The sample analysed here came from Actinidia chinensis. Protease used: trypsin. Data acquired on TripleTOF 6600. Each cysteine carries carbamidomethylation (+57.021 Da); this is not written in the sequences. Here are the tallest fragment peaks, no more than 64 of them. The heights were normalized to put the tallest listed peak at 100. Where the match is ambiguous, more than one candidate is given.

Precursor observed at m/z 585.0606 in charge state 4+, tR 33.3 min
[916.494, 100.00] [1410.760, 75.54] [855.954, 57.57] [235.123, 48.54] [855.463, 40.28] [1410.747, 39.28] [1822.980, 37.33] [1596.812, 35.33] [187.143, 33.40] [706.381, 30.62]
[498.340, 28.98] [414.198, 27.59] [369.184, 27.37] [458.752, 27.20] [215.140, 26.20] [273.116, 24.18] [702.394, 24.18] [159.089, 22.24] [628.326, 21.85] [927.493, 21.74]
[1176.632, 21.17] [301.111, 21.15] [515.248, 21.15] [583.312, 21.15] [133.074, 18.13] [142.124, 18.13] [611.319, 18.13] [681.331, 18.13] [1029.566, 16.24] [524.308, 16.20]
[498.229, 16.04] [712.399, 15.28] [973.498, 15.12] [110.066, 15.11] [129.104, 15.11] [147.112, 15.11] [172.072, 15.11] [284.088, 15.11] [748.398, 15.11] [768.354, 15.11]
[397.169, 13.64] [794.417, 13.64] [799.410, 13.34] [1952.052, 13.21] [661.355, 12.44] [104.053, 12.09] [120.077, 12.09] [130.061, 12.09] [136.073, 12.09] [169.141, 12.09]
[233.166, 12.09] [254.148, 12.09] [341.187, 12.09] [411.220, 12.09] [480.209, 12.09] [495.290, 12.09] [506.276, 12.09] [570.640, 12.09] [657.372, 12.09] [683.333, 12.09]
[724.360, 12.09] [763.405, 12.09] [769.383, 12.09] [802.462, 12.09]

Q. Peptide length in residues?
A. Its length is 21 residues.

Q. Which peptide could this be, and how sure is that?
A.
- LTGNEIIADPHFLPASHLTYK, 99%

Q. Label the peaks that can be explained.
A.
y1-H2O: 129.10
imm. Y: 136.07
y1: 147.11
internal-GN: 172.07
a2: 187.14
b2: 215.14
b3-H2O: 254.15
b4-NH3: 369.18
y3: 411.22
internal-GNEI: 414.20
y8 2+: 458.75
b5-NH3: 498.23
y9-H2O 2+: 506.28
b5: 515.25
y4: 524.31
y15 3+: 570.64
b6: 628.33
y5: 661.36
y6: 748.40
y13 2+: 763.41
y15 2+: 855.46
y8: 916.49
b9: 927.49
y9: 1029.57
y10: 1176.63
y12: 1410.75
y14: 1596.81
y16: 1822.98
y17: 1952.05

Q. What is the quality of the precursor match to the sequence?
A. A theoretical m/z of 585.0614 puts the error at -1.4 ppm.

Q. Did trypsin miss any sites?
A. None.

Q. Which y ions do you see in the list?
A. y1, y3, y4, y5, y6, y8, y9, y10, y12, y13, y14, y15, y16 and y17.